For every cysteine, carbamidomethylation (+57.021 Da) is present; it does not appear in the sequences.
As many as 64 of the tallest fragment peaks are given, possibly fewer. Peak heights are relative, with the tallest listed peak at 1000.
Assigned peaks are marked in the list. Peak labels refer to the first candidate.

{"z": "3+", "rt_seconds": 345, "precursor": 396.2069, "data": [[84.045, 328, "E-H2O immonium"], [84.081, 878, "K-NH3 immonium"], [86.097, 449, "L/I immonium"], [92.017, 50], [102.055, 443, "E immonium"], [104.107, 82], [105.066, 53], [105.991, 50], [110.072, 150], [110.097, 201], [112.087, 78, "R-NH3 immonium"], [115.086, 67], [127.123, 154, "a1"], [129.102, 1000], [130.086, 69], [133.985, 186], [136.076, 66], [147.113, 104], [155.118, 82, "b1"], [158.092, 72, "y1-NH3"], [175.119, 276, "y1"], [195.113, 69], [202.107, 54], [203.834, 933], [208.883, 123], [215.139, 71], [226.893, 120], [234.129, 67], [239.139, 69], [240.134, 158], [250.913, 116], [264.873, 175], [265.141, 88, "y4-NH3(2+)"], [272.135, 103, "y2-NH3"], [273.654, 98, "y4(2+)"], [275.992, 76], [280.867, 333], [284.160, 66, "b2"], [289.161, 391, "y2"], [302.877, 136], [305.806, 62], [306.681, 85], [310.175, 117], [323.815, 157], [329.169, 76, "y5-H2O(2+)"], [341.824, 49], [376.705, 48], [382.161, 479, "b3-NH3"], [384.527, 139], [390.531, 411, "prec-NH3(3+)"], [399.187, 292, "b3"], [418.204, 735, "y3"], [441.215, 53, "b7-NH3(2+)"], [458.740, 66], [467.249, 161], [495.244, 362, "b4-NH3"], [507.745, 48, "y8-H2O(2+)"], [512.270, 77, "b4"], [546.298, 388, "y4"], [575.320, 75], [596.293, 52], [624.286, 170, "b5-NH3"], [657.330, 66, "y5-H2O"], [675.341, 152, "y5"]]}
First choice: [+26.0157]-KEDIEKENR (65%)

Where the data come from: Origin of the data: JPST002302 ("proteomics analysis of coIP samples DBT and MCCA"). The sample originates from Mus musculus. The proteins had been digested by trypsin. Tandem mass spectra were obtained on Q Exactive by means of HCD fragmentation.